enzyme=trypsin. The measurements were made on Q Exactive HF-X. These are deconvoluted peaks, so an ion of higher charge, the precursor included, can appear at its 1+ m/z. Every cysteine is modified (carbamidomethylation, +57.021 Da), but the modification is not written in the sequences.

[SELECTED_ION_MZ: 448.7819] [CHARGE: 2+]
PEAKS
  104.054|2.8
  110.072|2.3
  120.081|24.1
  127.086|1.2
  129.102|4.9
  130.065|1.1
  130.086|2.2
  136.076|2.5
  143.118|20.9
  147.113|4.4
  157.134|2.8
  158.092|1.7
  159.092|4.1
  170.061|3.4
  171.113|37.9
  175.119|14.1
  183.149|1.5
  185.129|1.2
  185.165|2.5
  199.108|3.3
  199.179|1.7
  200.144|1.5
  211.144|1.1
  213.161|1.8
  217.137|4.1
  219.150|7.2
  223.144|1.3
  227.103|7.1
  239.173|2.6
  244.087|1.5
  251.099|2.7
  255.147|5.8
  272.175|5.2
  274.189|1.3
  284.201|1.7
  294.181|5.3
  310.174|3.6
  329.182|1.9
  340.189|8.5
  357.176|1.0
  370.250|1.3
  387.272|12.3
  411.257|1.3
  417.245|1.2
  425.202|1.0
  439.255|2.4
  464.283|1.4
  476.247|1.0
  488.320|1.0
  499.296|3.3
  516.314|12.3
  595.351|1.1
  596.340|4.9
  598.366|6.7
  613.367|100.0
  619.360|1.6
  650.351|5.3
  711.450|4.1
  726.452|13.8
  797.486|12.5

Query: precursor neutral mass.
Take the m/z, subtract 1.00728, multiply what remains by 2, and you get 895.549 Da.

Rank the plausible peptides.
  VALPELVR [near certain]

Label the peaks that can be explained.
[(143.118, "a2"), (157.134, "internal AL-28"), (158.092, "y1-17"), (171.113, "b2"), (175.119, "y1"), (183.149, "internal LP-28"), (185.129, "internal AL"), (185.165, "internal LV-28"), (199.108, "internal PE-28"), (211.144, "internal LP"), (213.161, "internal LV"), (227.103, "internal PE"), (274.189, "y2"), (284.201, "b3"), (340.189, "internal LPE"), (387.272, "y3"), (439.255, "internal PELV"), (516.314, "y4"), (595.351, "y5-18"), (596.340, "y5-17"), (613.367, "y5"), (726.452, "y6"), (797.486, "y7")]